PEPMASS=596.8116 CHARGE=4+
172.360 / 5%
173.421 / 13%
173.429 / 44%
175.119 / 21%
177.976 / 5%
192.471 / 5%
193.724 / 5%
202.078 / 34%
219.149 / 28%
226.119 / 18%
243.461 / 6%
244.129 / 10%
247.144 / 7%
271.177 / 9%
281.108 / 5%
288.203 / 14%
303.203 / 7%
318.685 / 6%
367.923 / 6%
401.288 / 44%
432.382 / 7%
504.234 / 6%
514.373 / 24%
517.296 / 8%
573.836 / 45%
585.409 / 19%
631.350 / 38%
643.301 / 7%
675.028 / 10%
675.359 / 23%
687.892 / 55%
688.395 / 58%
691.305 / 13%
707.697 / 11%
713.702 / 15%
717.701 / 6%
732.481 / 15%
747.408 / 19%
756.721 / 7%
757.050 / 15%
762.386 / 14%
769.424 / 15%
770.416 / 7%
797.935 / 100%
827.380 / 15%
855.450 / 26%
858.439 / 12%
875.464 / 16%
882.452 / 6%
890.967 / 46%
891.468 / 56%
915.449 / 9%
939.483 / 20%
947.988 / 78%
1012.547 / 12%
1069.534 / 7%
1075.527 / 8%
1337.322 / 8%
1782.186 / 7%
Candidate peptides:
1. VFDKNADGYIDREEFAIIIR, confident
Theoretical neutral mass: 2383.2172 Da
Cleavages seen: 17 of 19
Residues whose order the peaks leave open: R12-E14
Marked peaks:
* 175.119 = y1
* 288.203 = y2
* 401.288 = y3
* 514.373 = y4
* 585.409 = y5
* 732.481 = y6
* 573.836 = y9++
* 631.350 = y10++
* 687.892 = y11++
* 769.424 = y12++
* 797.935 = y13++
* 855.450 = y14++
* 890.967 = y15++
* 947.988 = y16++
* 675.028 = y17+++
* 762.386 = y19+++
* 247.144 = b2
* 271.177 = y2-NH3
* 882.452 = y15-NH3++
* 939.483 = y16-NH3++
* 219.149 = a2
* 244.129 = internal-DK
* 675.359 = y17+++ isotope
* 688.395 = y11++ isotope
* 891.468 = y15++ isotope

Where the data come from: Protein cleavage by trypsin. Instrument: Orbitrap Fusion (fragmentation by HCD).